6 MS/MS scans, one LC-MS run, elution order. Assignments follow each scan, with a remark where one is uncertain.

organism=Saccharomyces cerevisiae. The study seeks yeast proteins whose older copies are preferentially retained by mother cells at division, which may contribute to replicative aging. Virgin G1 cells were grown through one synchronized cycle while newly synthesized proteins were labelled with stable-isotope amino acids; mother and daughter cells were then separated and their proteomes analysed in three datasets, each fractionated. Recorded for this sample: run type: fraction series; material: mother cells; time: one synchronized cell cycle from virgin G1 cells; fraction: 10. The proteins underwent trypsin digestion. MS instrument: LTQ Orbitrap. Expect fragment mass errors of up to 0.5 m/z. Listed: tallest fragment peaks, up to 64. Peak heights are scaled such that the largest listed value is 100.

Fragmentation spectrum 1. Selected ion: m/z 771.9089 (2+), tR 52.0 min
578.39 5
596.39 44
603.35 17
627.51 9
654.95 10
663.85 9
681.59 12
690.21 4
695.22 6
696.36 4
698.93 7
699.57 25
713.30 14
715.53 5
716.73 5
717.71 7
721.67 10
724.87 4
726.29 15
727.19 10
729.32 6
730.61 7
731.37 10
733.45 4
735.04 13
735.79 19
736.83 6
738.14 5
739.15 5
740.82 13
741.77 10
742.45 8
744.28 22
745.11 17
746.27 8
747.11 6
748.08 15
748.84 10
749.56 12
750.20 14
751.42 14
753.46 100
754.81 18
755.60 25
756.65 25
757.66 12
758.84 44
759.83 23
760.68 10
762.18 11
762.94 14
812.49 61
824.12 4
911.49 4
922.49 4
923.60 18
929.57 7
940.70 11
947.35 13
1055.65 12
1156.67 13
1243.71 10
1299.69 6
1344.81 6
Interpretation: TPTSTDQPLPGPTPK(+6.02)
ID confidence: 0.99
Runners-up: none
Fragment annotation:
m/z 603.35: b6
m/z 713.30: b7-H2O
m/z 715.53: y7
m/z 721.67: y14^2+
m/z 731.37: b7
m/z 762.94: precursor-H2O^2+
m/z 812.49: y8
m/z 922.49: y9-H2O
m/z 923.60: y9-NH3 or b9-H2O
m/z 940.70: y9
m/z 1055.65: y10
m/z 1156.67: y11
m/z 1243.71: y12
m/z 1344.81: y13

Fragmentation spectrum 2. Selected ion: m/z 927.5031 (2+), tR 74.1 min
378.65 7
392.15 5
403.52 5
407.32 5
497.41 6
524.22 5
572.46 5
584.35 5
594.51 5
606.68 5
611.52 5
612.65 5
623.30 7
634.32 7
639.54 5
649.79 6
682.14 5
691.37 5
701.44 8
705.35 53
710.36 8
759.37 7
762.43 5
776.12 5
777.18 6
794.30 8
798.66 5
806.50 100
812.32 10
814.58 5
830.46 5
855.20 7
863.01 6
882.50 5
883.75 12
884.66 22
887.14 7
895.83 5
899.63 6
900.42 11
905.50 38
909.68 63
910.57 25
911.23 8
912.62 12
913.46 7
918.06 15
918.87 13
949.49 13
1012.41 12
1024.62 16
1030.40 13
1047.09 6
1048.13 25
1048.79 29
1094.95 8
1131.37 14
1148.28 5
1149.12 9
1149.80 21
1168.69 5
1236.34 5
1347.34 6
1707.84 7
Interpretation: VIVTSSTAALVTPTDMNK(+6.02)
ID confidence: 0.35
Runners-up: ISLLRTNTVESFVSMR picked at isotope +1 - 0.10
The evidence is split between these peptides.
Fragment annotation, taking the likeliest candidate:
m/z 634.32: y12^2+
m/z 759.37: b8
m/z 794.30: y7-H2O
m/z 812.32: y7
m/z 830.46: b9
m/z 1024.62: y9 or b11-H2O

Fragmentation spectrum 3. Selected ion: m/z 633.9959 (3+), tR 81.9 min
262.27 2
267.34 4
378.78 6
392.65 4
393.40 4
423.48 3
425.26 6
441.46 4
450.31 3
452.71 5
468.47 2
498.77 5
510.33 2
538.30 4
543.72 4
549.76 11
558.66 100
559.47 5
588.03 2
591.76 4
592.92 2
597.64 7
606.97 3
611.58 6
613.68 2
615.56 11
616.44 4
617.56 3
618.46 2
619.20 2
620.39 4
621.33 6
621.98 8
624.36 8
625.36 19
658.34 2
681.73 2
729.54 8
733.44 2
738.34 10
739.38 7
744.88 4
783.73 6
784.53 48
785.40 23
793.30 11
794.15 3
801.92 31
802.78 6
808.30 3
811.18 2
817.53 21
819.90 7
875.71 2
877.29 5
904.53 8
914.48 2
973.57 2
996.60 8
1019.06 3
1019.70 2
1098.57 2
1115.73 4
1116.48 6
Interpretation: FLR(+6.02)PTYPDLC(+57.02)SIYDK(+6.02)
ID confidence: 0.75
Runners-up: none
Fragment annotation:
m/z 423.48: b3
m/z 441.46: b7^2+
m/z 452.71: y7^2+
m/z 549.76: y9-H2O^2+
m/z 558.66: y9^2+
m/z 784.53: b6
m/z 785.40: b6 iso1
m/z 904.53: y7
m/z 996.60: b8
m/z 1098.57: y9-H2O

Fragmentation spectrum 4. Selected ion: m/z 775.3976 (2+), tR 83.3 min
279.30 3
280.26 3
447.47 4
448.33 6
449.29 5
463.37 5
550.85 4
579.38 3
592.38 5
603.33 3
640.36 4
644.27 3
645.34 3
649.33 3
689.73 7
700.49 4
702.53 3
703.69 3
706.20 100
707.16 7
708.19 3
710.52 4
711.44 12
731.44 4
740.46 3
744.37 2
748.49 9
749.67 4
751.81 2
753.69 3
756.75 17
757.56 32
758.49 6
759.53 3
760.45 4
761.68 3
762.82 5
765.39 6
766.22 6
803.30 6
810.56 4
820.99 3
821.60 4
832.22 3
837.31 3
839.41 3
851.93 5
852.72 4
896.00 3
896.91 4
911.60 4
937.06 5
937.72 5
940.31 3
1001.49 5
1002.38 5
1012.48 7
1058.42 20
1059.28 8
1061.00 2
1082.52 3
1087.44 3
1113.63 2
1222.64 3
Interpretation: SFTTTTTVLENMAK(+6.02)
ID confidence: 0.70
Runners-up: none
Fragment annotation:
m/z 711.44: y6
m/z 740.46: b7
m/z 810.56: y7
m/z 839.41: b8
m/z 911.60: y8
m/z 1012.48: y9
m/z 1113.63: y10

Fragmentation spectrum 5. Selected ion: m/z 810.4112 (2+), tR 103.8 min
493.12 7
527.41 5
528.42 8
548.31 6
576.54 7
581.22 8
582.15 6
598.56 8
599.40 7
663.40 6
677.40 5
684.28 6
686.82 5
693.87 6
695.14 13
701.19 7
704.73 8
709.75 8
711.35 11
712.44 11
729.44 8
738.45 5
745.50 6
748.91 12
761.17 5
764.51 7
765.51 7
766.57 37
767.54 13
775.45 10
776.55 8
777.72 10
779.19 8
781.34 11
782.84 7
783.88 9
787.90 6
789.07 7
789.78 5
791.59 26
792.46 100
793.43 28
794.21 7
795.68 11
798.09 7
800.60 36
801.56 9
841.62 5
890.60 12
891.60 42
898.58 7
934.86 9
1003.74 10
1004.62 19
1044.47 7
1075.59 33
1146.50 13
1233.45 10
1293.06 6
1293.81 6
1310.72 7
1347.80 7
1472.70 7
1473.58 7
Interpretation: SNANSAAIWEFLYK(+6.02)
ID confidence: 0.99
Runners-up: none
Fragment annotation:
m/z 527.41: b6-H2O
m/z 576.54: y4
m/z 711.35: b8-H2O
m/z 729.44: b8
m/z 891.60: y6
m/z 1004.62: y7
m/z 1044.47: b10
m/z 1075.59: y8
m/z 1146.50: y9
m/z 1233.45: y10
m/z 1347.80: y11

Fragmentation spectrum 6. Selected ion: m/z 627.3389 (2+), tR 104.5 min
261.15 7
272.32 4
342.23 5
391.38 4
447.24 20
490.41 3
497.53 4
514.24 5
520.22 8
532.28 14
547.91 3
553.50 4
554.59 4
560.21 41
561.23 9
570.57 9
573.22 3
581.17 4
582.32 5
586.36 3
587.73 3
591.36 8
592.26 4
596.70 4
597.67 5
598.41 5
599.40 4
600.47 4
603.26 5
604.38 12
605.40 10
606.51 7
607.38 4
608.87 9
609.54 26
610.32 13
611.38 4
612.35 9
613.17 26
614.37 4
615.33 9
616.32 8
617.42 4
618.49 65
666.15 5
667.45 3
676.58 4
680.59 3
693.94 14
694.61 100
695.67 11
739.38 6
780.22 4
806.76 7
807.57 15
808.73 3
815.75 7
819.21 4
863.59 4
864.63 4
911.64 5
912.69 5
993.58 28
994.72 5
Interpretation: MEWIPPFLSK(+6.02)
ID confidence: 0.50
Runners-up: none
Fragment annotation:
m/z 261.15: b2
m/z 447.24: b3
m/z 532.28: a4
m/z 560.21: b4
m/z 561.23: b4 iso1
m/z 618.49: precursor-H2O^2+
m/z 694.61: y6
m/z 695.67: y6 iso1
m/z 807.57: y7
m/z 808.73: y7 iso1
m/z 993.58: y8
m/z 994.72: y8 iso1